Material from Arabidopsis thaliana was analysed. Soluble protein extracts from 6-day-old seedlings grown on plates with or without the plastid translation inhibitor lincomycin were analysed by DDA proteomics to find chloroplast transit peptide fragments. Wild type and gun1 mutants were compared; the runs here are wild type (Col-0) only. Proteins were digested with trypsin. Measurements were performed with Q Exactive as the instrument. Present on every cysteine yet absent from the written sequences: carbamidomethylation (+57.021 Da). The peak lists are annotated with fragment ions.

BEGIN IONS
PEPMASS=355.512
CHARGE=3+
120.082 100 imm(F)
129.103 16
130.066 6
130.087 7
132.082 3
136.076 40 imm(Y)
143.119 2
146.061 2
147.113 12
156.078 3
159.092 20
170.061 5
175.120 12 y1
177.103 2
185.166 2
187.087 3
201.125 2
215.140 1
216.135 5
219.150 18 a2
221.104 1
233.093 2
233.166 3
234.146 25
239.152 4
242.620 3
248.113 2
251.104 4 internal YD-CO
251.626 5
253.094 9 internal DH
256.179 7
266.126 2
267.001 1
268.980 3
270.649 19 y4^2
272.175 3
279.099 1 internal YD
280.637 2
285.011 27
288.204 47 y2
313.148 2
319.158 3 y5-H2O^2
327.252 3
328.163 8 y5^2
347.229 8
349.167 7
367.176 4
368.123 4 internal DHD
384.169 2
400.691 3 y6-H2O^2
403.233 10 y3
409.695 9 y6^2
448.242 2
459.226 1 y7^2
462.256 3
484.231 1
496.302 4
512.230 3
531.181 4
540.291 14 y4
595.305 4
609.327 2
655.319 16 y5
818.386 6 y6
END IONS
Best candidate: FVYDHDIR
Posterior probability: 0.99
Modified residues: none | Molecular formula: C49H69N13O14 | Bond coverage: 7 of 7 | Observed mass: 1063.514 Da | Residues whose order the peaks leave open: none